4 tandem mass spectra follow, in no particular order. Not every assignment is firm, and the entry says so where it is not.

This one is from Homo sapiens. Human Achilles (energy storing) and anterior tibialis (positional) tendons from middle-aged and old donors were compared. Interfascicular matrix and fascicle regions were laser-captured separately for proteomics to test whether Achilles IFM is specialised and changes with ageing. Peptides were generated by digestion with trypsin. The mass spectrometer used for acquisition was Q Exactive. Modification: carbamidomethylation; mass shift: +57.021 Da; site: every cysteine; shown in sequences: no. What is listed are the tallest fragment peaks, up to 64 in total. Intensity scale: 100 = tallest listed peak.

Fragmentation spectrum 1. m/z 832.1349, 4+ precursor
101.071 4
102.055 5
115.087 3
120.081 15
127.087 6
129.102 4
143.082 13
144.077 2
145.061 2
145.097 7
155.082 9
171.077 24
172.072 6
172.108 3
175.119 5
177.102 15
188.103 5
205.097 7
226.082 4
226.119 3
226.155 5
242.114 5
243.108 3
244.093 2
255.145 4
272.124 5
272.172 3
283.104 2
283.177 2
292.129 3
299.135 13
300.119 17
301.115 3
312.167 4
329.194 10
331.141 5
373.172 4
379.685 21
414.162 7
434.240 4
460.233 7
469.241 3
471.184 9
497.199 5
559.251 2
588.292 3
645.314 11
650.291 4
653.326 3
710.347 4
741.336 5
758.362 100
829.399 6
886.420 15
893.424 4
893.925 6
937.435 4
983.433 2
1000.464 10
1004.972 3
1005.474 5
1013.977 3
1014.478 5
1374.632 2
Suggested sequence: GFSGLDGAKGDAGP[Oxidation]AGPKGEPGSP[Oxidation]GENGAP[Oxidation]GQMGPR (prob. 20%) or GFSGIDGAKGDAGP[Oxidation]AGPKGEPGSP[Oxidation]GENGAP[Oxidation]GQMGPR (prob. 20%)
These differ only by I and L, which have the same mass.
Interpreted peaks, taking the likeliest candidate:
y1 175.119
y2 272.172
y3 329.194
y4 460.233
y5 588.292
y6 645.314
y7 758.362
y7(2+) 379.685
y8 829.399
y9 886.420
y10 1000.464
y13(2+) 650.291
b2 205.097
b3 292.129
b11 1005.474
b16 1374.632
b20(2+) 893.424
b23(2+) 1013.977
y2-NH3 255.145
y3-NH3 312.167
y7-NH3 741.336
y10-NH3 983.433
b4-H2O 331.141
b6-H2O 559.251
a2 177.102
GP-CO internal 127.087
GP[Oxidation]-CO internal 143.082
NG-CO internal 144.077
SG internal 145.061
GP internal 155.082
GP[Oxidation] internal 171.077
NG internal 172.072
EN-H2O internal 226.082
AGP internal 226.119
PK internal 226.155
AGP[Oxidation] internal 242.114
NGA internal 243.108
EN internal 244.093
GEN-H2O internal 283.104
GPK internal 283.177
P[Oxidation]GQ internal 299.135
P[Oxidation]GE internal 300.119
GEN internal 301.115
SGLD internal 373.172
P[Oxidation]GEN internal 414.162
P[Oxidation]GENG internal 471.184
imm(Q) 101.071
imm(E) 102.055
imm(F) 120.081
b20(2+)+i 893.925
b23(2+)+i 1014.478

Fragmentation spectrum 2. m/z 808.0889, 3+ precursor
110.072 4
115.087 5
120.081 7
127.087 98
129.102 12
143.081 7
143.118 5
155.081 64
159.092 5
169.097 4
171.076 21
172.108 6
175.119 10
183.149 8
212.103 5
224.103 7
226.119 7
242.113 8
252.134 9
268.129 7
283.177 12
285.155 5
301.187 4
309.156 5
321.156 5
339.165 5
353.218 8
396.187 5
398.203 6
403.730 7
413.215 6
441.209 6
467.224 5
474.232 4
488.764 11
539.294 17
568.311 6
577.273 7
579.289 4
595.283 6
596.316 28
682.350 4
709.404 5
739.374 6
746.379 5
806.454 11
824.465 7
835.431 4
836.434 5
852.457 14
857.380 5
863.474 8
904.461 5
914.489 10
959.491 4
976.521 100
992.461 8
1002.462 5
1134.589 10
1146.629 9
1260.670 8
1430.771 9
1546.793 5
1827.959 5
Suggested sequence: GPPGSAGAPGKDGLNGLP[Oxidation]GPIGPP[Oxidation]GPR (prob. 65%)
Interpreted peaks:
y1 175.119
y5 539.294
y6 596.316
y7 709.404
y8 806.454
y8(2+) 403.730
y9 863.474
y10 976.521
y10(2+) 488.764
y12 1146.629
y13 1260.670
y15 1430.771
y19 1827.959
y19(2+) 914.489
y25(2+) 1134.589
b2 155.081
b3 252.134
b4 309.156
b5 396.187
b6 467.224
b8 595.283
y6-NH3 579.289
y10-NH3 959.491
b8-H2O 577.273
a2 127.087
P[Oxidation]G-CO internal 143.081
AP internal 169.097
P[Oxidation]G internal 171.076
PGS-H2O internal 224.103
GAP internal 226.119
PGS internal 242.113
P[Oxidation]GP internal 268.129
PGK internal 283.177
GLN internal 285.155
PPGS internal 339.165
PGKD internal 398.203
PGSAGA internal 441.209
PGKDGL internal 568.311

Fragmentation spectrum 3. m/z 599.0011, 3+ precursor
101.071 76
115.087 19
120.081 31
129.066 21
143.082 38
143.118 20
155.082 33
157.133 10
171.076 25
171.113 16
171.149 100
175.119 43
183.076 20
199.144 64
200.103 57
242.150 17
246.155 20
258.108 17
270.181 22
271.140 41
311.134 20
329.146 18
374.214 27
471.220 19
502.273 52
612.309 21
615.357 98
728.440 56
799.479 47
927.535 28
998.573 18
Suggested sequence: VVAAQEAQAQAILQQAR (prob. 99%)
Interpreted peaks:
y1 175.119
y2 246.155
y3 374.214
y4 502.273
y5 615.357
y6 728.440
y7 799.479
y8 927.535
y9 998.573
b2 199.144
b3 270.181
a2 171.149
AA-CO internal 115.087
AA internal 143.082
VA-CO internal 143.118
VA internal 171.113
AQ internal 200.103
LQ internal 242.150
QE internal 258.108
AAQ internal 271.140
AQE-H2O internal 311.134
AQE internal 329.146
imm(Q) 101.071

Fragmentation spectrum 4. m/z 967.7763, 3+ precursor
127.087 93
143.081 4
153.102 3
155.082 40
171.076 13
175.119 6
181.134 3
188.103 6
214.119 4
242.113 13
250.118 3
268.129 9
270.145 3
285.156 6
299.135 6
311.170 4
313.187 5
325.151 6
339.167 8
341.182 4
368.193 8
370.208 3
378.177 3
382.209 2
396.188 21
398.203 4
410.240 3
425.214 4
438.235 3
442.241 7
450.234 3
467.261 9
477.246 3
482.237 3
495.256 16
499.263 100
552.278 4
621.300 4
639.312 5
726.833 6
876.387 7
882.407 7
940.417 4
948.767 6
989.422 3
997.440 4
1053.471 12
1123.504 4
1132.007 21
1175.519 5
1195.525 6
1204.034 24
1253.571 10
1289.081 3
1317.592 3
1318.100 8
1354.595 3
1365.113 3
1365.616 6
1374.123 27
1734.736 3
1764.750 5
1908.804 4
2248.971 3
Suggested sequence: GPP[Oxidation]GAVGSP[Oxidation]GVNGAP[Oxidation]GEAGRDGNPGNDGPP[Oxidation]GR (prob. 70%)
Interpreted peaks:
y1 175.119
y4 442.241
y5 499.263
y9 882.407
y11 1053.471
y15(2+) 726.833
y18(2+) 876.387
y20(2+) 940.417
y21(2+) 997.440
y24(2+) 1132.007
y25(2+) 1175.519
y26(2+) 1204.034
y27(2+) 1253.571
y28(2+) 1289.081
y29(2+) 1317.592
y30(2+) 1374.123
y31(3+) 948.767
b2 155.082
b3 268.129
b4 325.151
b5 396.188
b6 495.256
b7 552.278
b8 639.312
y4-NH3 425.214
y5-NH3 482.237
y6-NH3(2+) 299.135
y18-NH3 1734.736
y24-NH3(2+) 1123.504
y26-NH3(2+) 1195.525
y30-H2O(2+) 1365.113
y30-NH3(2+) 1365.616
b3-H2O 250.118
b5-H2O 378.177
b6-H2O 477.246
b8-H2O 621.300
a2 127.087
a5 368.193
a6 467.261
P[Oxidation]G-CO internal 143.081
P[Oxidation]G internal 171.076
VN internal 214.119
P[Oxidation]GA internal 242.113
P[Oxidation]GV internal 270.145
GAVG internal 285.156
PP[Oxidation]GA internal 339.167
P[Oxidation]GAV internal 341.182
P[Oxidation]GAVG internal 398.203
PP[Oxidation]GAV internal 438.235
y29(2+)+i 1318.100